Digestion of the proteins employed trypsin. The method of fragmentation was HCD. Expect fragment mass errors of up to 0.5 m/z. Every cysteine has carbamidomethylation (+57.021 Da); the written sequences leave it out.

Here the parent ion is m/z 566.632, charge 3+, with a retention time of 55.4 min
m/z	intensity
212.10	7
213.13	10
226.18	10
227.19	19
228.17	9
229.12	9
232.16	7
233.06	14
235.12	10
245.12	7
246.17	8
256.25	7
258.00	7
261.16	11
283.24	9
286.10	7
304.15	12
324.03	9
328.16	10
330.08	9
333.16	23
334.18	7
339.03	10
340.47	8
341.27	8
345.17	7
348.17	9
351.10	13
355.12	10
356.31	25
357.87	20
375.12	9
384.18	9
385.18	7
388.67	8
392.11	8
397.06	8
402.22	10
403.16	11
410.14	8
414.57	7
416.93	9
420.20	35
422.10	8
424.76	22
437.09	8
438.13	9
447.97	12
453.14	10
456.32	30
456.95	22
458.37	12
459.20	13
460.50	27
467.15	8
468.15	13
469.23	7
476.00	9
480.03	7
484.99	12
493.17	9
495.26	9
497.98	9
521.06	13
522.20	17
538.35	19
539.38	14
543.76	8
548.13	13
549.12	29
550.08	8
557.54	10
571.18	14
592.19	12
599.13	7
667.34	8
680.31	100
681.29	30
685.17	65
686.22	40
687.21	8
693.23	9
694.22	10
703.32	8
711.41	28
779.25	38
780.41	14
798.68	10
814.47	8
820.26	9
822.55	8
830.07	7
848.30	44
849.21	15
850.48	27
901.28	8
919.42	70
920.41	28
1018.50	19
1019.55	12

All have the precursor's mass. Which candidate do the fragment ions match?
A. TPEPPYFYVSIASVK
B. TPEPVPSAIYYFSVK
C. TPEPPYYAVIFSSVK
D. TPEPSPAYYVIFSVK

C: TPEPPYYAVIFSSVK. Matched b and y ion counts: 9 for A, 11 for B, 16 for C and 9 for D.

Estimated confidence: firm, 99%
Marked peaks:
229.12  y_2-NH3
246.17  y_2
328.16  b_3
333.16  y_3
402.22  y_4-H2O
403.16  y_4-NH3
420.20  y_4
424.76  b_7²⁺
522.20  b_5
667.34  b_6-H2O
680.31  y_6
681.29  y_6 iso1
685.17  b_6
779.25  y_7
780.41  y_7 iso1
848.30  b_7
849.21  b_7 iso1
850.48  y_8
901.28  b_8-H2O
919.42  b_8
920.41  b_8 iso1
1018.50  b_9
1019.55  b_9 iso1